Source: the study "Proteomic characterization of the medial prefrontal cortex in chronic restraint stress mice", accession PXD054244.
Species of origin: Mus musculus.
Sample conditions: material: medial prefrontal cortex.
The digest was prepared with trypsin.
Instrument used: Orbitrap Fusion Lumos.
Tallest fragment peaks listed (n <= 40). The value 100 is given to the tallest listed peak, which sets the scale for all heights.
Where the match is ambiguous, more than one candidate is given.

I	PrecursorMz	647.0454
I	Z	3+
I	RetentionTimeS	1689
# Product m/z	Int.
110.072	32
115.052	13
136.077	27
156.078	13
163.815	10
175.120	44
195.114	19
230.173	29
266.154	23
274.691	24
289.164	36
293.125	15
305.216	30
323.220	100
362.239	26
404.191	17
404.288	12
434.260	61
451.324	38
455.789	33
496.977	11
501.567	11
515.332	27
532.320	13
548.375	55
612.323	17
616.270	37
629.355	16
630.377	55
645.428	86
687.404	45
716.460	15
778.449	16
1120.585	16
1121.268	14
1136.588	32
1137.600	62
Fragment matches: 195.114 PP internal, 266.154 APP internal, 274.691 y2++, 305.216 tag ion, 323.220 y3++, 434.260 b1, 451.324 y1, 455.789 y6++, 548.375 y2, 630.377 b3, 645.428 y3, 687.404 b4, 716.460 y4
Likeliest peptide: [+304.2071]-EPVGPSSAPPAPPK[+304.2071]
Confidence: 99%
Close rivals: none close
Chemical formula: C76[13C]14H145N17[15N]4O25
Matched intensity: 52%
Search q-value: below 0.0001
Source protein: Regulation of nuclear pre-mRNA domain-containing protein 2 (Rprd2, Q6NXI6)
Organism: Mus musculus
Order taken from the database: P2-V3, P5-A8